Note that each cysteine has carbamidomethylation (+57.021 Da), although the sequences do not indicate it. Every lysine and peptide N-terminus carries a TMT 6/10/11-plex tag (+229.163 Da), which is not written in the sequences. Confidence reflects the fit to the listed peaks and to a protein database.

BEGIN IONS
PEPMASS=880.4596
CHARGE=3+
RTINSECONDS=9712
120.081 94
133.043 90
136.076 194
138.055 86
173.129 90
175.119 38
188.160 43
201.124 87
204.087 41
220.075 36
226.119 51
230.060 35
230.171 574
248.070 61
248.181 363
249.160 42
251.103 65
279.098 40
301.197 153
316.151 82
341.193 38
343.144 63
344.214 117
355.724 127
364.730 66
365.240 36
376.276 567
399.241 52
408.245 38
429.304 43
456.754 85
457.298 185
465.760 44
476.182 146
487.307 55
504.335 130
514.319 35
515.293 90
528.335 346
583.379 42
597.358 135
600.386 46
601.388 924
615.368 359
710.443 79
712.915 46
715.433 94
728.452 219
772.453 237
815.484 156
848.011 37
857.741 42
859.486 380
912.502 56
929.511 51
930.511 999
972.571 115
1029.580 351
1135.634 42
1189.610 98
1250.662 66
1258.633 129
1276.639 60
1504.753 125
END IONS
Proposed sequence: NLASLSDVCSIDYISGNPQK
Estimated probability: 99%
Calculated monoisotopic mass: 2638.3678 Da
Precursor mass error: -4.1 ppm
Cleavages seen: 19 of 19
Organism: Homo sapiens
Precursor neutral mass: 2638.357 Da
Order not shown by the fragments: none
Peak labels: 133.043 (Imm-C(cam)), 136.076 (Imm-Y), 173.129 (internal-SL-CO), 201.124 (internal-SL), 220.075 (internal-CS-CO), 226.119 (internal-PQ), 230.060 (internal-CS-H2O), 230.171 (cleaved tag), 248.070 (internal-CS), 251.103 (internal-DY-CO), 279.098 (internal-DY), 301.197 (y3(2+)), 316.151 (internal-LSD), 344.214 (b1), 376.276 (y1), 429.304 (a2), 457.298 (b2), 476.182 (internal-CSID), 487.307 (y2-NH3), 504.335 (y2), 528.335 (b3), 583.379 (y3-H2O), 597.358 (b4-H2O), 601.388 (y3), 615.368 (b4), 710.443 (b5-H2O), 715.433 (y4), 728.452 (b5), 772.453 (y5), 815.484 (b6), 859.486 (y6), 912.502 (b7-H2O), 930.511 (b7), 972.571 (y7), 1029.580 (b8), 1135.634 (y8), 1189.610 (b9), 1250.662 (y9), 1258.633 (b10-H2O), 1276.639 (b10), 1504.753 (b12)

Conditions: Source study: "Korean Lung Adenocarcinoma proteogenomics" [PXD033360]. Biological source: Homo sapiens. Protease: trypsin. Mass spectrometer Q Exactive, fragmentation HCD.